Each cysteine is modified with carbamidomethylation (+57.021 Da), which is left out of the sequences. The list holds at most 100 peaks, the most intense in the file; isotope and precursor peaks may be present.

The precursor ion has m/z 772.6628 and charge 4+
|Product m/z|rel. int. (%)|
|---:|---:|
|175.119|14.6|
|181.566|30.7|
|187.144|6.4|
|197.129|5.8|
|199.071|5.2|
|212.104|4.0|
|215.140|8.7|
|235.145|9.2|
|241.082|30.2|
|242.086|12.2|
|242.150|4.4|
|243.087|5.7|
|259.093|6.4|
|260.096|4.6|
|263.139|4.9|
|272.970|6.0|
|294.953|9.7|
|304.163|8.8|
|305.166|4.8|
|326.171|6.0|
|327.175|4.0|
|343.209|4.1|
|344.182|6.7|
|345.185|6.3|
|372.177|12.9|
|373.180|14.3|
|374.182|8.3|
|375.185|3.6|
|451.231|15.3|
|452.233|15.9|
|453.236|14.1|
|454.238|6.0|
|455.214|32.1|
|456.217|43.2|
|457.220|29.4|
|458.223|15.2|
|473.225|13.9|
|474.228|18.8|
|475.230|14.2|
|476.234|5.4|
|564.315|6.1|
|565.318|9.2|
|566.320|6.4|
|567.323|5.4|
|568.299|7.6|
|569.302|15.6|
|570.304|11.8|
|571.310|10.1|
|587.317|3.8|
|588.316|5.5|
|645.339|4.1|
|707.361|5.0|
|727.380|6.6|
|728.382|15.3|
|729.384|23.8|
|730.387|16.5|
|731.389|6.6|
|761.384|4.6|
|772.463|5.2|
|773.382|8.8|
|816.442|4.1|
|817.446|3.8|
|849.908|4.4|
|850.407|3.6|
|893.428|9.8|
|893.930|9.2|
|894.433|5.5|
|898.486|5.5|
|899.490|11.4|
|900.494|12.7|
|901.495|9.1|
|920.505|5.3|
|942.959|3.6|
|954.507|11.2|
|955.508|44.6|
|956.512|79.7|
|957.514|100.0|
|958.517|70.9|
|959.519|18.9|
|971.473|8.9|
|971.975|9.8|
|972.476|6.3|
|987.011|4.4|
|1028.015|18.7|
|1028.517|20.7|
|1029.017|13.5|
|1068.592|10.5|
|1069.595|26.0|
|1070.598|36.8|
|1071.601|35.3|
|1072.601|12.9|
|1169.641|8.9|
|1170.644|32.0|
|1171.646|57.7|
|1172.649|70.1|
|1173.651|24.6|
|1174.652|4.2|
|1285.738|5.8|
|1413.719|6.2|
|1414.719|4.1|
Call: IQYAK(ac)DILQK(ac)EFLPHITQLEGFESR (prob. 0.40)
What each peak is: 175.119 y1 | 1413.719 y12 | 707.361 y12(2+) | 987.011 y16(2+) | 242.150 b2 | 761.384 b6 | 373.180 y3-H2O | 474.228 y8-H2O(2+) | 1414.719 y12 M+1

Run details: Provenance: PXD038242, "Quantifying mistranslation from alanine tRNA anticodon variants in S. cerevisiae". Derived from Saccharomyces cerevisiae. Experimental condition: material: cells; medium: medium lacking leucine and uracil. Digestion was done with trypsin. The mass spectrometer used was Orbitrap Eclipse, with HCD as the fragmentation method.